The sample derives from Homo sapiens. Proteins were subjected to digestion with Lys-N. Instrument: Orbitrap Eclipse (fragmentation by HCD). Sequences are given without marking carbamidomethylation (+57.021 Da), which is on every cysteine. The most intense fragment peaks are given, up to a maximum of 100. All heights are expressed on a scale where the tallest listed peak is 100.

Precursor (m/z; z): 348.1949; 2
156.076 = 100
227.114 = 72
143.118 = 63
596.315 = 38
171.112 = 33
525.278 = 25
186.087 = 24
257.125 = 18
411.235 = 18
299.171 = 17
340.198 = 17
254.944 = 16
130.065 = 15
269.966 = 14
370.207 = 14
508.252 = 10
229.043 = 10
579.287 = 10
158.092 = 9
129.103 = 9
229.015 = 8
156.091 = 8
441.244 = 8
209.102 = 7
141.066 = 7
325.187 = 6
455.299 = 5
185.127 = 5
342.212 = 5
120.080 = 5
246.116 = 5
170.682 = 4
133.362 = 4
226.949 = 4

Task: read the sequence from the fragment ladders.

Precursor at m/z 348.1949 and 2+, hence neutral mass 694.375 Da.

Series: y; read from: C-terminus; start: water plus a proton (19.018):
y1 156.076: +137.058 = H
y2 227.114: +71.038 = A
y3 340.198: +113.084 = L/I
y4 411.235: +71.037 = A
y5 525.278: +114.043 = N
y6 596.315: +71.037 = A
Subtracting the last y ion from MH+: 99.07 = V

Matched peptide: VANALAH. Calculated mass: 694.376 Da. The ladders do not distinguish L from I.

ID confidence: secure
Matched peaks:
* 156.076 = y1 +H
* 227.114 = y2 +A
* 340.198 = y3 +L
* 411.235 = y4 +A
* 525.278 = y5 +N
* 596.315 = y6 +A
* 171.112 = b2 +VA
* 209.102 = y2-H2O
* 508.252 = y5-NH3
* 579.287 = y6-NH3
* 143.118 = a2
* 158.092 = int AN-CO
* 185.127 = int AL
* 186.087 = int AN
* 257.125 = int ANA
* 299.171 = int NAL
* 370.207 = int ANAL